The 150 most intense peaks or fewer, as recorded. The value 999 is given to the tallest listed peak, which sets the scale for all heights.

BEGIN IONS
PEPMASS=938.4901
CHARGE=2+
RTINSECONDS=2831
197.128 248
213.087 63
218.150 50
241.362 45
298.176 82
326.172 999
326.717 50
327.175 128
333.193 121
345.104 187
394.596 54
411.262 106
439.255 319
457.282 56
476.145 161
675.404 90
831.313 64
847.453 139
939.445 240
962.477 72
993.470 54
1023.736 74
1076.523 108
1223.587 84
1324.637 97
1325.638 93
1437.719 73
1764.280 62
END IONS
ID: [Delta:H(2)C(2)]-IGEILTFNDGDGTLSVAK
Posterior probability: 0.90
Theoretical neutral mass: 1874.9626 Da
Matched intensity: 73%
Bond coverage: 10 of 17
Protein: Hypothetical lipoprotein (Fjoh_3290, A5FER3)
Species: Flavobacterium johnsoniae
Stretches of unproven order: I1-G2, G10-D11, G12-V16, A17-K18
Matched peaks: 197.128 b2, 218.150 y2, 298.176 a3, 326.172 b3, 327.175 b3+i, 345.104 int. DGDG, 411.262 a4, 439.255 b4, 675.404 y7, 847.453 y9, 962.477 y10, 1076.523 y11, 1223.587 y12, 1324.637 y13, 1325.638 y13+i, 1437.719 y14

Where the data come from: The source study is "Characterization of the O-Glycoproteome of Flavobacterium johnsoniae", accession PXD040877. The sample derives from Flavobacterium johnsoniae UW101. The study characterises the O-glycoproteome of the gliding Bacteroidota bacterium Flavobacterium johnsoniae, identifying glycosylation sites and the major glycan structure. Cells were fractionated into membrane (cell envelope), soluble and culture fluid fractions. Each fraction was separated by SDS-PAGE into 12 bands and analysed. The sample: strain: UW101; extract: SDS-PAGE gel bands, trypsin digest. The peptides result from digestion with trypsin. Acquisition instrument: Orbitrap Fusion Lumos.